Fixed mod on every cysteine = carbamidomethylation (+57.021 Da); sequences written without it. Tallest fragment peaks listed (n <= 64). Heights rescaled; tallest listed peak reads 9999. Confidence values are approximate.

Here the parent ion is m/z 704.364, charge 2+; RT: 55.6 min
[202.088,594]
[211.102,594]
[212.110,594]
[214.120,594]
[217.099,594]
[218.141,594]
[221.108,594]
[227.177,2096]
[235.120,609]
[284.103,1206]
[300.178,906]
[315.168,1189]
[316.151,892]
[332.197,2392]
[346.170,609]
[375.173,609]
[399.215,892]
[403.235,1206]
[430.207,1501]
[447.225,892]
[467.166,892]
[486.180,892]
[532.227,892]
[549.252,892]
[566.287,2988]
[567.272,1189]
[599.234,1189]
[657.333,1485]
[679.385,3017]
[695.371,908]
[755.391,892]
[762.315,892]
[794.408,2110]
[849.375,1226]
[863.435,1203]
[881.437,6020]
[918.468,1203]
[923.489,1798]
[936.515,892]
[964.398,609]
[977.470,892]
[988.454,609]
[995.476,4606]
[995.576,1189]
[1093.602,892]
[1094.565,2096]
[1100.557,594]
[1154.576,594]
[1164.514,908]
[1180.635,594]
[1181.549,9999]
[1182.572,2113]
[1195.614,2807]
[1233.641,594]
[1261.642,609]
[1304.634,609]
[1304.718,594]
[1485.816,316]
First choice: IIWNSDIYANAK - 99%
PTMs: none
Matched intensity: 51%
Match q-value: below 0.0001
Explained peaks: 332.197 -> y3; 403.235 -> y4; 566.287 -> y5; 679.385 -> y6; 794.408 -> y7; 881.437 -> y8; 995.476 -> y9; 1181.549 -> y10; 227.177 -> b2; 1261.642 -> b11; 315.168 -> y3-NH3; 863.435 -> y8-H2O; 977.470 -> y9-H2O; 1164.514 -> y10-NH3; 1233.641 -> a11; 695.371 -> parent-H2O²⁺; 316.151 -> SDI internal

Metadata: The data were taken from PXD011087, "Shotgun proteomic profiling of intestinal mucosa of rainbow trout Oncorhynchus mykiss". Species sampled: Oncorhynchus mykiss. Recorded for this sample: material: posterior intestinal mucosa; treatment: Yersinia ruckeri biotype 1 (CSF007-82) bath exposure; time: 3 days post exposure; extract: FASP tryptic digest. The sample was digested using trypsin. The measurements were made on TripleTOF 5600.